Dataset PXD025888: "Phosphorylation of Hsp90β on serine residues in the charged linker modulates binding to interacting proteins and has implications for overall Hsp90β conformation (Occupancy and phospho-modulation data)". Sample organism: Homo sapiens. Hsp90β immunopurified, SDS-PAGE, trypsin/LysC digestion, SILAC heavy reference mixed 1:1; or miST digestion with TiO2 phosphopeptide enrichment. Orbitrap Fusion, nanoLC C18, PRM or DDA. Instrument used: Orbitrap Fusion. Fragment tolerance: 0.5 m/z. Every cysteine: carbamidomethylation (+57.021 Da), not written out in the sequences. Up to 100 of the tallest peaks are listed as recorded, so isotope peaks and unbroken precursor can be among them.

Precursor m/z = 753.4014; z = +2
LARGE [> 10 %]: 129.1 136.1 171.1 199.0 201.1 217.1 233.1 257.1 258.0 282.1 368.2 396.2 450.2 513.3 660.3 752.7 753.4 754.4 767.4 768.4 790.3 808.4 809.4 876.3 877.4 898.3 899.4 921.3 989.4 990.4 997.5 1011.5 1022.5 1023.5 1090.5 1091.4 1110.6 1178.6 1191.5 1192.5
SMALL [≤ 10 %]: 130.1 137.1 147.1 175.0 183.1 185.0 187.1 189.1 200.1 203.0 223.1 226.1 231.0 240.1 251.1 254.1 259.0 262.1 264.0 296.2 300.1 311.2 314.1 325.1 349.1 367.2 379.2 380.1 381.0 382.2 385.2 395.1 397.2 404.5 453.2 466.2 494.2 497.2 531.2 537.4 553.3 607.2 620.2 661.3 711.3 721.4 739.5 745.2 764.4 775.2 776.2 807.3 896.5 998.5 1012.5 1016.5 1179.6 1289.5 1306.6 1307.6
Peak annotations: 185.0 [y1 +R(+10.01)], 513.3 [y5], 711.3 [y7 +PT], 808.4 [y8 +P], 921.3 [y9 +L], 1022.5 [y10 +T], 1178.6 [y12 +GV], 1306.6 [y14 +GA], 200.1 [b2 +AQ], 257.1 [b3 +G], 385.2 [b5 +AG], 1090.5 [b12], 254.1 [y2-H2O], 790.3 [y8-H2O], 1289.5 [y14-NH3], 183.1 [b2-NH3], 240.1 [b3-NH3], 367.2 [b5-H2O], 368.2 [b5-NH3], 466.2 [b6-H2O], 300.1 [a4], 767.4 [a9], 809.4 [y8 isotope], 1023.5 [y10 isotope], 1091.4 [b12 isotope], 1179.6 [y12 isotope], 1307.6 [y14 isotope]
Sequences that fit:
1. AQGAGVTLPPTPSGSR(+10.01) (confidence 99%)
Mods: a heavy SILAC label on R16; Calculated mass: 1504.7873 Da; Precursor error: +0.6 ppm; Bonds covered: 11 of 15; Protein match: Pyridoxal-dependent decarboxylase domain-containing protein 1 (PDXDC1, Q6P996); Observed mass: 1504.788 Da; Stretches of unproven order: A1-Q2, P10-T11, S13-S15